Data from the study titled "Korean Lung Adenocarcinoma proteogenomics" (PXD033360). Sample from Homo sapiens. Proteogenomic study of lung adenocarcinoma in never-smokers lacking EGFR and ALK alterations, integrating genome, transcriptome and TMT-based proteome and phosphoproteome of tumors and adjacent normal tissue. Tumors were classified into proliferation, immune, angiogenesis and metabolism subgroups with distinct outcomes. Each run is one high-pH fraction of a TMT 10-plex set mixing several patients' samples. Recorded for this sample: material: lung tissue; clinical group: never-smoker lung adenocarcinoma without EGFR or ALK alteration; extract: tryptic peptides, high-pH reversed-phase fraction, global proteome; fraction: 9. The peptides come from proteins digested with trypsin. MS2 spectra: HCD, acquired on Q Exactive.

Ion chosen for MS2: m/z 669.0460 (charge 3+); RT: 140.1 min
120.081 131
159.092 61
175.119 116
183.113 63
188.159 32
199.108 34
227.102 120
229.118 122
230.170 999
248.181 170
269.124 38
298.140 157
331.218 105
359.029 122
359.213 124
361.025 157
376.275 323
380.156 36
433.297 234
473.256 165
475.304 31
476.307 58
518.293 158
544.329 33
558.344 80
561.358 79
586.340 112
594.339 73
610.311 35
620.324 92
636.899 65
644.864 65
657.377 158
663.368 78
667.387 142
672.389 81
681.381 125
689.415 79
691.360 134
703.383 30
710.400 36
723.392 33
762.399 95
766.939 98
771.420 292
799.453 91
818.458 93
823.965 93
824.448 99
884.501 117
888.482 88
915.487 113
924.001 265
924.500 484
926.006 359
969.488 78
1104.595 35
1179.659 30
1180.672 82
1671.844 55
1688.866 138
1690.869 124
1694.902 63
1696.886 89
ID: [+229.1629]-ENLANIFREQQGK[+229.1629] [0.99]
Chemical formula: C82[13C]8H147N23[15N]2O26 | Precursor mass error: +0.2 ppm | Bonds covered: 11 of 12 | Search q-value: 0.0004 | Source protein: Lipopolysaccharide-responsive and beige-like anchor protein (LRBA, P50851) | Observed mass: 2004.116 Da | Order taken from the database: F7-R8
Marked peaks:
230.170 whole tag
376.275 y1
771.420 b5
433.297 y2
473.256 b2
657.377 b4
120.081 Imm-F
359.213 b1
884.501 b6
586.340 b3
331.218 a1
766.939 y11^2
818.458 y5
823.965 y12^2
672.389 y4-NH3
558.344 a3
561.358 y3
689.415 y4
663.368 precursor-NH3^3
594.339 b8^2
710.400 y10^2
1104.595 y7-NH3
544.329 y3-NH3